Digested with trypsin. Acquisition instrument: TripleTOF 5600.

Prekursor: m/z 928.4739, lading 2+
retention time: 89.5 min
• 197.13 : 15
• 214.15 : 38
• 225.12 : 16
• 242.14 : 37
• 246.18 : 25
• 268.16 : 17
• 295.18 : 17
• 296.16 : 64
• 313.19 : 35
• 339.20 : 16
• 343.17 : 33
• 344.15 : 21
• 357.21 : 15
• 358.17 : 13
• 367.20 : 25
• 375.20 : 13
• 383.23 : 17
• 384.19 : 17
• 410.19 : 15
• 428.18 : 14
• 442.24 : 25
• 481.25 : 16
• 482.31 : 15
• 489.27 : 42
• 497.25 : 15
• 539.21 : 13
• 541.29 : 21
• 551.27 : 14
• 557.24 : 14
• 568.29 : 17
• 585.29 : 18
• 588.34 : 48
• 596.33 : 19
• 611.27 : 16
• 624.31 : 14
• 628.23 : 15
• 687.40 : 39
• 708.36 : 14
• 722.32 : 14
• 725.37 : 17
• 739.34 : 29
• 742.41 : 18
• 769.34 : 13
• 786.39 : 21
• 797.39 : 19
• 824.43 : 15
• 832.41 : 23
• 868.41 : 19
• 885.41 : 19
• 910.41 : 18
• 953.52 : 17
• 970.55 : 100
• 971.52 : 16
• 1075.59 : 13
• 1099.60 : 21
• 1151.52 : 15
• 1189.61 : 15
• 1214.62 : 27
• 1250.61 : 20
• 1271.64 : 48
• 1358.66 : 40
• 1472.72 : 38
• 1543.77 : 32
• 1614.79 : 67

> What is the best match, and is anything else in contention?
QIAANSGDEPSVVVNEVK
Probability correct: 99%

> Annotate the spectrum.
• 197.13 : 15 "?"
• 214.15 : 38 "a2"
• 225.12 : 16 "b2-NH3"
• 242.14 : 37 "?"
• 246.18 : 25 "y2"
• 268.16 : 17 "?"
• 295.18 : 17 "b3-H2O"
• 296.16 : 64 "b3-NH3"
• 313.19 : 35 "b3"
• 339.20 : 16 "?"
• 343.17 : 33 "?"
• 344.15 : 21 "internal-AANS"
• 357.21 : 15 "y3-H2O"
• 358.17 : 13 "?"
• 367.20 : 25 "b4-NH3"
• 375.20 : 13 "?"
• 383.23 : 17 "internal-PSVV"
• 384.19 : 17 "?"
• 410.19 : 15 "?"
• 428.18 : 14 "?"
• 442.24 : 25 "?"
• 481.25 : 16 "b5-NH3"
• 482.31 : 15 "?"
• 489.27 : 42 "y4"
• 497.25 : 15 "?"
• 539.21 : 13 "?"
• 541.29 : 21 "y10-H2O 2+"
• 551.27 : 14 "?"
• 557.24 : 14 "?"
• 568.29 : 17 "?"
• 585.29 : 18 "?"
• 588.34 : 48 "y5"
• 596.33 : 19 "?"
• 611.27 : 16 "?"
• 624.31 : 14 "b7-H2O"
• 628.23 : 15 "?"
• 687.40 : 39 "y6"
• 708.36 : 14 "?"
• 722.32 : 14 "?"
• 725.37 : 17 "?"
• 739.34 : 29 "b8-H2O"
• 742.41 : 18 "?"
• 769.34 : 13 "?"
• 786.39 : 21 "?"
• 797.39 : 19 "?"
• 824.43 : 15 "?"
• 832.41 : 23 "?"
• 868.41 : 19 "?"
• 885.41 : 19 "?"
• 910.41 : 18 "?"
• 953.52 : 17 "y9-NH3"
• 970.55 : 100 "y9"
• 971.52 : 16 "?"
• 1075.59 : 13 "?"
• 1099.60 : 21 "y10"
• 1151.52 : 15 "b12-H2O"
• 1189.61 : 15 "?"
• 1214.62 : 27 "y11"
• 1250.61 : 20 "b13-H2O"
• 1271.64 : 48 "y12"
• 1358.66 : 40 "y13"
• 1472.72 : 38 "y14"
• 1543.77 : 32 "y15"
• 1614.79 : 67 "y16"